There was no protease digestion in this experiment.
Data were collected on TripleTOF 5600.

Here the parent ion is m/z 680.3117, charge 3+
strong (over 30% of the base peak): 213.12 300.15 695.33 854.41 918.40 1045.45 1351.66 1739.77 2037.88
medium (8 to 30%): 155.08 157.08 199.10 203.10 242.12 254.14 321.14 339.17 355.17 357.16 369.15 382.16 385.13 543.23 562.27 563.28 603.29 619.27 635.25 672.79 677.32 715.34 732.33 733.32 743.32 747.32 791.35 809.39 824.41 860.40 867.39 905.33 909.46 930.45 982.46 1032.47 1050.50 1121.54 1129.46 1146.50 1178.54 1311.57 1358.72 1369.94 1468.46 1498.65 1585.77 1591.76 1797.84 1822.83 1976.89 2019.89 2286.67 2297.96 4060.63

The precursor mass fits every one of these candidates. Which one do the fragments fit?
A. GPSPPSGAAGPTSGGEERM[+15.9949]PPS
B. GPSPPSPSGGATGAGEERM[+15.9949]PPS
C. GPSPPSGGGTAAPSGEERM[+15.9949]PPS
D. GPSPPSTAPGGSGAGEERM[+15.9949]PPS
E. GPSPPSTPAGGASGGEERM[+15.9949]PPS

D

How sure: very high
Identified fragments: 155.08 b2, 203.10 y2, 242.12 b3, 300.15 y3, 321.14 b4-H2O, 339.17 b4, 603.29 y5, 672.79 y14²⁺, 677.32 b8-H2O, 695.33 b8, 732.33 y6, 854.41 y8-CH4SO, 918.40 y8, 982.46 y21-H2O²⁺, 1032.47 b13-H2O, 1050.50 b13, 1121.54 b14, 1178.54 b15, 1498.65 y16-H2O, 1739.77 b19, 1797.84 y19